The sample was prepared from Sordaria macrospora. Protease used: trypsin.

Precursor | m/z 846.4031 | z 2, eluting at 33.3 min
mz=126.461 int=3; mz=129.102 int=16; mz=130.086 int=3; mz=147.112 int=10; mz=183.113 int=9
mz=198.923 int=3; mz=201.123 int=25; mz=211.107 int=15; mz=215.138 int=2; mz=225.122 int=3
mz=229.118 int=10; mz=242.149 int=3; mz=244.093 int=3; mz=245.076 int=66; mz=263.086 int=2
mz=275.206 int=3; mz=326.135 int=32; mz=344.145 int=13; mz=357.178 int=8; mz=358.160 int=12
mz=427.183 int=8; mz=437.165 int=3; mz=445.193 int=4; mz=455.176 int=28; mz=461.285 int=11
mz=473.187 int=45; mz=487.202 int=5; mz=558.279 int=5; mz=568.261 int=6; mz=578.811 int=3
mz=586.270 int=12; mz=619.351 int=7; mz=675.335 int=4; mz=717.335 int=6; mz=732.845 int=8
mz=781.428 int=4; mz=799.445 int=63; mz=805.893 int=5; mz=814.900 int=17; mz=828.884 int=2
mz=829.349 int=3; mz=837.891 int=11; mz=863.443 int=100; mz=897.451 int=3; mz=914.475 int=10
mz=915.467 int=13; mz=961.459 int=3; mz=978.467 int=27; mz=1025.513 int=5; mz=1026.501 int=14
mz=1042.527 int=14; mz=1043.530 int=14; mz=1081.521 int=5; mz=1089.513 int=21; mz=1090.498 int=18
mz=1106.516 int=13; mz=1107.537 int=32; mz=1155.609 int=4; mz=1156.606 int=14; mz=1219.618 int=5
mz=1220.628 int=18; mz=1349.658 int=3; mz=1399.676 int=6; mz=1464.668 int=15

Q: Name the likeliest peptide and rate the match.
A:
* EVDEIQDPM[Oxidation]GTWKK	99%

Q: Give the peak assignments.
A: 129.102 y1-H2O, 130.086 y1-NH3, 147.112 y1, 201.123 a2, 211.107 b2-H2O, 229.118 b2, 242.149 IQ internal, 244.093 QD internal, 245.076 DE internal, 275.206 y2, 326.135 b3-H2O, 344.145 b3, 357.178 IQD internal, 358.160 DEI internal, 445.193 a4, 455.176 b4-H2O, 461.285 y3, 473.187 b4, 558.279 a5, 568.261 b5-H2O, 586.270 b5, 619.351 y5, 717.335 PM[Oxidation]GTWK internal, 799.445 y7-CH4SO, 829.349 b7, 837.891 prec-NH3++, 863.443 y7, 914.475 y8-CH4SO, 978.467 y8, 1042.527 y9-CH4SO, 1043.530 y9-CH4SO isotope, 1106.516 y9, 1155.609 y10-CH4SO, 1219.618 y10, 1399.676 y12-CH4SO

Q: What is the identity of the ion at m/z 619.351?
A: The peak at m/z 619.351 comes from y5, that is, the last 5 residues (GTWKK), charge 1+.

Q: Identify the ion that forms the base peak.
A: The signal at m/z 863.443 corresponds to y7, namely the last 7 residues (PMGTWKK), charge 1+.

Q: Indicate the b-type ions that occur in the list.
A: b2, b3, b4, b5 and b7.